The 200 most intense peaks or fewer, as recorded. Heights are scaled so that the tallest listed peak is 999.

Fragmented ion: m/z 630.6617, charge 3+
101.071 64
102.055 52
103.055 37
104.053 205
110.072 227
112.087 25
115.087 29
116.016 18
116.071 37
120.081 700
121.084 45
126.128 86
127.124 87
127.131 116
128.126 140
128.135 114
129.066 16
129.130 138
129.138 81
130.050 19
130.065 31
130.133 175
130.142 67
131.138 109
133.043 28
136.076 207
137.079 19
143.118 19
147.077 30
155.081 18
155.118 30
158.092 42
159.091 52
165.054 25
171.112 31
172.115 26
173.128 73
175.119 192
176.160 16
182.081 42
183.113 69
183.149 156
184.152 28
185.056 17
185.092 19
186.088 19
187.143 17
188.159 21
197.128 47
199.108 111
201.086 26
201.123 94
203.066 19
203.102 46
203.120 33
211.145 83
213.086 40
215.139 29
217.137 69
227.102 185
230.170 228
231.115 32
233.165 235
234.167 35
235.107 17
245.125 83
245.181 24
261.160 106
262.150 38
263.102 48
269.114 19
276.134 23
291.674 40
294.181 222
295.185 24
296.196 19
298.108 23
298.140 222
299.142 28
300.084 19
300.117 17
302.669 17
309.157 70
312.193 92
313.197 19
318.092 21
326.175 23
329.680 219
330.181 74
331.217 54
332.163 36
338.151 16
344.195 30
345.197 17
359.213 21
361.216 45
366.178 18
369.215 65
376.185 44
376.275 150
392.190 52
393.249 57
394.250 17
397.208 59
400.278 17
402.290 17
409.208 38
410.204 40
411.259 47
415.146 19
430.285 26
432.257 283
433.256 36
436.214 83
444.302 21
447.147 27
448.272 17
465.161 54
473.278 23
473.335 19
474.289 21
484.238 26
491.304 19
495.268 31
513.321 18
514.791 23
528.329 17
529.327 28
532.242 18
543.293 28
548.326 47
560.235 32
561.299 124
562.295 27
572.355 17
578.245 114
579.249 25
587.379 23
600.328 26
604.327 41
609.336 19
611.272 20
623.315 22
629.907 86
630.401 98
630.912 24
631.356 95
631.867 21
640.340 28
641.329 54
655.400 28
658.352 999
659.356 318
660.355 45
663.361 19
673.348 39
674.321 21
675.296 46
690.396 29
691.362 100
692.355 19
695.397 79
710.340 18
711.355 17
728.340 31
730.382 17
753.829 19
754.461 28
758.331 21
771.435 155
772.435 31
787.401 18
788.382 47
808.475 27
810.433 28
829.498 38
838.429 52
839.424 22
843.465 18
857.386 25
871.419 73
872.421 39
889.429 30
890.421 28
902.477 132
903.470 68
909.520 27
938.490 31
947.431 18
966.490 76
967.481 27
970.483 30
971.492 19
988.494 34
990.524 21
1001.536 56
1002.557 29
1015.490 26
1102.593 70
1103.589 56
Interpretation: LFDSDPITVMIPEAVSR [99%]
Mods: none
Molecular formula: C84H136N20O27S
Theoretical neutral mass: 1888.9605 Da
Precursor error: +1.5 ppm
Intensity explained: 66%
Backbone bonds with an ion: 14 of 16
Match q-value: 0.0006
Measured neutral mass: 1888.963 Da
Residues the ladder does not order: L1-F2, S4-D5
Fragment assignments: 175.119 y1 +R, 262.150 y2 +S, 361.216 y3 +V, 432.257 y4 +A, 561.299 y5 +E, 658.352 y6 +P, 329.680 y6++, 771.435 y7 +I, 902.477 y8 +M, 1001.536 y9 +V, 1102.593 y10 +T, 261.160 b2 +LF, 376.185 b3 +D, 578.245 b5 +SD, 675.296 b6 +P, 788.382 b7 +I, 889.429 b8 +T, 988.494 b9 +V, 158.092 y1-NH3, 245.125 y2-NH3, 344.195 y3-NH3, 543.293 y5-H2O, 640.340 y6-H2O, 641.329 y6-NH3, 560.235 b5-H2O, 871.419 b8-H2O, 970.483 b9-H2O, 233.165 a2, 143.118 internal-AV-CO, 171.112 internal-AV, 173.128 internal-TV-CO, 183.113 internal-TV-H2O, 183.149 internal-PI-CO, 185.056 internal-DS-H2O, 185.092 internal-DP-CO, 187.143 internal-IT-CO, 197.128 internal-IT-H2O, 199.108 internal-PE-CO, 201.086 internal-EA, 201.123 internal-TV, 203.066 internal-DS, 203.120 internal-VM-CO, 211.145 internal-PI, 213.086 internal-DP, 215.139 internal-IT, 227.102 internal-PE, 231.115 internal-VM, 235.107 internal-FD-CO, 263.102 internal-FD, 294.181 internal-PIT-H2O, 298.140 internal-PEA, 300.084 internal-DSD-H2O, 300.117 internal-SDP, 312.193 internal-PIT, 318.092 internal-DSD, 332.163 internal-TVM, 397.208 internal-PEAV, 411.259 internal-PITV, 415.146 internal-DSDP, 465.161 internal-FDSD, 484.238 internal-PEAVS, 102.055 Imm-E, 104.053 Imm-M, 112.087 Imm-R-NH3, 120.081 Imm-F, 126.128 reporter ion, 127.124 reporter ion, 127.131 reporter ion, 128.126 reporter ion, 128.135 reporter ion, 129.130 reporter ion, 129.138 reporter ion, 130.133 reporter ion, 130.142 reporter ion, 131.138 reporter ion, 121.084 Imm-F iso1, 184.152 internal-PI-CO iso1, 234.167 a2 iso1, 295.185 internal-PIT-H2O iso1, 299.142 internal-PEA iso1, 313.197 internal-PIT iso1, 330.181 y6++ iso1, 433.256 y4 iso1, 579.249 b5 iso1, 659.356 y6 iso1, 660.355 y6 iso2, 772.435 y7 iso1, 872.421 b8-H2O iso1, 971.492 b9-H2O iso1, 1103.589 y10 iso1

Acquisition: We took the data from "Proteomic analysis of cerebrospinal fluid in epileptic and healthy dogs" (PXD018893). Sample: Canis lupus familiaris. Peptides were produced with trypsin as the protease. Measured on Q Exactive Plus.